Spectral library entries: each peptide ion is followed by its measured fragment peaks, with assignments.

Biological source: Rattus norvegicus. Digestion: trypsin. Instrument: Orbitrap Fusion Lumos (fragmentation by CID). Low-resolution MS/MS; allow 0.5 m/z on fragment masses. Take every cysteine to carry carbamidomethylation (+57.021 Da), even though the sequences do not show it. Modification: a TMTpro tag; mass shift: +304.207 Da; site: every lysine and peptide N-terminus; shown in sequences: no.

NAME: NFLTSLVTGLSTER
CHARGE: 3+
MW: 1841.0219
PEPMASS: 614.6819
Mass,Abundance,label
341.16,1763,
405.24,2436,y3
406.23,897,y3 isotope
416.45,1241,
425.43,840,
451.33,2195,
456.25,1306,
481.96,4194,
491.11,3164,
492.20,2646,
493.30,1117,
530.31,904,
540.33,4133,b7^2+
540.97,6533,
544.26,1378,
549.45,978,
558.48,2226,
564.62,1197,
565.59,905,
568.22,875,
570.17,851,
572.68,1125,
574.00,862,
575.24,896,
576.41,809,
579.57,1562,
580.44,1245,
582.19,1883,
583.05,1805,
584.07,768,
587.17,4191,
590.70,3398,b8^2+
591.46,5986,
592.71,1089,
593.64,944,
594.29,1374,
596.67,754,
597.34,3921,
598.28,2180,
599.73,2440,
601.12,1321,
603.14,9999,
604.09,2739,
605.60,3889,
606.46,3911,
608.92,1510,
644.53,945,
662.38,3964,y6
663.35,2634,
664.32,767,
676.22,5864,b10^2+
677.00,1268,
696.87,1503,
719.80,4267,b11^2+
720.48,1390,
728.77,856,
761.39,1240,
763.41,3347,y7
764.45,1584,y7 isotope
843.32,812,
844.34,777,
849.48,840,b5-18
862.47,1774,y8
863.52,1471,
ID confidence: 0.99